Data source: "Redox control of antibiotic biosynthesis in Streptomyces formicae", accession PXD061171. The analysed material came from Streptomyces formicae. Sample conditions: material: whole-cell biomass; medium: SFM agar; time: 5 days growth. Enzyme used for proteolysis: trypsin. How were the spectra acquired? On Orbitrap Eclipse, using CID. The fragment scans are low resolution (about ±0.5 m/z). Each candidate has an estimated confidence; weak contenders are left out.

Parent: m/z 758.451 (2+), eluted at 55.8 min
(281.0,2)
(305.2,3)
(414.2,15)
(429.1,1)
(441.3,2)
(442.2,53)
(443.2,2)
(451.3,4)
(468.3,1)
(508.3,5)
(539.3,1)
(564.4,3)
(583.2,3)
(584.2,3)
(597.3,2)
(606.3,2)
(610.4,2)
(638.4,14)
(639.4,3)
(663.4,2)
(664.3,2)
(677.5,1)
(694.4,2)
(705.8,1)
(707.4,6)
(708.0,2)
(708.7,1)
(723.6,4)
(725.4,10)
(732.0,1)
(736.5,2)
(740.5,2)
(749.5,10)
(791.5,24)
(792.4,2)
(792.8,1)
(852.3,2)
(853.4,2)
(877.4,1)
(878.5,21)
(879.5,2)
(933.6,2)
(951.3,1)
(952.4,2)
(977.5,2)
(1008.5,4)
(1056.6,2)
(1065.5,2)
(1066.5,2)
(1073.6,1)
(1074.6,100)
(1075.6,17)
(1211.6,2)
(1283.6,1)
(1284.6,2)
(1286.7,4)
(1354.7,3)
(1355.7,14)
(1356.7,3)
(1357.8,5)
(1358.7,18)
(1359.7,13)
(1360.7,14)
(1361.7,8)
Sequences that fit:
* (+304.21)-HPVSPWGK(+304.21) (99%)
Modifications: a TMTpro tag on the N-terminus and a TMTpro tag on K8 | Chemical formula: C59[13C]14H112N14[15N]4O16 | Monoisotopic mass: 1514.8855 Da | Protein match: Large ribosomal subunit protein uL2 (rplB, A0A291QE81) | Location: 245-252 | Organism: Streptomyces formicae | Neutral mass: 1514.887 Da | Order taken from the database: P2-V3
Interpreted peaks: 414.2 -> a1, 442.2 -> b1, 443.2 -> b1 iso1, 451.3 -> y1, 508.3 -> y2, 610.4 -> a3, 638.4 -> b3, 639.4 -> b3 iso1, 694.4 -> y3, 707.4 -> b4-H2O, 725.4 -> b4, 749.5 -> parent-H2O^2, 791.5 -> y4, 792.4 -> y4 iso1, 878.5 -> y5, 879.5 -> y5 iso1, 1008.5 -> b6, 1065.5 -> b7, 1066.5 -> b7 iso1, 1074.6 -> y7, 1075.6 -> y7 iso1